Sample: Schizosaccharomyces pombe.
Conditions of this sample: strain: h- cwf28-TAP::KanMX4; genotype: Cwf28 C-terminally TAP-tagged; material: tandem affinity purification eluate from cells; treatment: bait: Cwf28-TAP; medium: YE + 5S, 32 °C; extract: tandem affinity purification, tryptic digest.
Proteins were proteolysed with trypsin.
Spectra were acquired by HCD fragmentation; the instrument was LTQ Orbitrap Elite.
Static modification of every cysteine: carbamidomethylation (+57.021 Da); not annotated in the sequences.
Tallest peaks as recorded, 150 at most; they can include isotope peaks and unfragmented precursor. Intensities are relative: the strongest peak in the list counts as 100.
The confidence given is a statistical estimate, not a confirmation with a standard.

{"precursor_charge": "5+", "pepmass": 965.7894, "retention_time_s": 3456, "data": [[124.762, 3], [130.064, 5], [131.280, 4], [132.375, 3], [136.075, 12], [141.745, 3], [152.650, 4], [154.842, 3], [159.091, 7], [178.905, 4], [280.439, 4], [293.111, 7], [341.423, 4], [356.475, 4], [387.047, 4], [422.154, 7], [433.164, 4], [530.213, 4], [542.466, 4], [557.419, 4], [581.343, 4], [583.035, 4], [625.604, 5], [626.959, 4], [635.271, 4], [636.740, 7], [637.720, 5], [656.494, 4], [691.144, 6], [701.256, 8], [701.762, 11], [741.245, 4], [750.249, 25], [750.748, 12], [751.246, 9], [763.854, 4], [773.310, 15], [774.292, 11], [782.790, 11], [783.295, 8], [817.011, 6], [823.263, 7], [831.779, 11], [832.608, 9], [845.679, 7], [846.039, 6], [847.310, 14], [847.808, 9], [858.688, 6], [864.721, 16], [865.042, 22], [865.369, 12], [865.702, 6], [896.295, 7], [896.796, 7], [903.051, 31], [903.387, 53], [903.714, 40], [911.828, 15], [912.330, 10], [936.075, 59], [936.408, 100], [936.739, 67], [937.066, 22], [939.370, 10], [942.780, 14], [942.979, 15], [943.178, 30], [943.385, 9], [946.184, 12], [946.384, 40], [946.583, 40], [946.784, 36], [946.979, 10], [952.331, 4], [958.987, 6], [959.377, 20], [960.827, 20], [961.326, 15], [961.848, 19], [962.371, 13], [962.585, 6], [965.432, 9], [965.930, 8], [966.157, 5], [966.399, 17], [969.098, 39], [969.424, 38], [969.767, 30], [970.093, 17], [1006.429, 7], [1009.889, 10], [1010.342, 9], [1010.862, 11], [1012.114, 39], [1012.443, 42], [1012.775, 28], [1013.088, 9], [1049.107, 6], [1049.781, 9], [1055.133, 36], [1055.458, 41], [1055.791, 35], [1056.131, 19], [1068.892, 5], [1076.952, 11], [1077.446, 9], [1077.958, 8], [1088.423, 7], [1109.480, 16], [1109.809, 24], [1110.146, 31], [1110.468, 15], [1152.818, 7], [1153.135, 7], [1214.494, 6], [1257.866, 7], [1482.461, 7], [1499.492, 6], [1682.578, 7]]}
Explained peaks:
mz,ion
136.075,imm Y
159.091,imm W
293.111,int(EY)
422.154,int(EYE)
636.740,b10-H3PO4 2+
701.256,b11-H3PO4 2+
701.762,b11-H3PO4 2+ isotope
741.245,b11-H2O 2+
750.249,b11 2+
750.748,b11 2+ isotope
751.246,b11 2+ 2nd isotope
773.310,b6
782.790,b12-H3PO4 2+
783.295,b12-H3PO4 2+ isotope
823.263,b12-NH3 2+
831.779,b12 2+
847.310,b13-H3PO4 2+
847.808,b13-H3PO4 2+ isotope
864.721,y23 3+
896.295,b13 2+
896.796,b13 2+ isotope
903.051,y24 3+
903.387,y24 3+ isotope
903.714,y24 3+ 2nd isotope
911.828,b14-H3PO4 2+
912.330,b14-H3PO4 2+ isotope
936.075,y25 3+
936.408,y25 3+ isotope
936.739,y25 3+ 2nd isotope
937.066,y25 3+ 3rd isotope
946.184,p-H3PO4 5+
946.384,p-H3PO4 5+ isotope
946.583,p-H3PO4 5+ 2nd isotope
946.784,p-H3PO4 5+ 3rd isotope
952.331,b14-NH3 2+
959.377,b7
960.827,b14 2+
961.326,b14 2+ isotope
962.371,p-NH3 5+
969.098,y26 3+
969.424,y26 3+ isotope
969.767,y26 3+ 2nd isotope
970.093,y26 3+ 3rd isotope
1010.342,b15 2+
1012.114,y27 3+
1012.443,y27 3+ isotope
1012.775,y27 3+ 2nd isotope
1055.133,y28 3+
1055.458,y28 3+ isotope
1055.791,y28 3+ 2nd isotope
1056.131,y28 3+ 3rd isotope
1076.952,y18 2+
1077.446,y18 2+ isotope
1088.423,b8
1109.480,y29 3+
1109.809,y29 3+ isotope
1110.146,y29 3+ 2nd isotope
1482.461,b11-NH3
1499.492,b11
Plausible peptides:
1. QRDEDEWES[Phospho]DEYEEVVDGSASHPIEEDSVSTDFQNHDYEK, probability 0.90
Formula: C199H283N52O87P; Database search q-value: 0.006; Protein match: Pre-mRNA-splicing factor ATP-dependent RNA helicase-like protein cdc28 (cdc28, Q10752); Neutral mass: 4823.911 Da; Stretches of unproven order: Q1-E6, S9-E11, G18-H22, P23-K40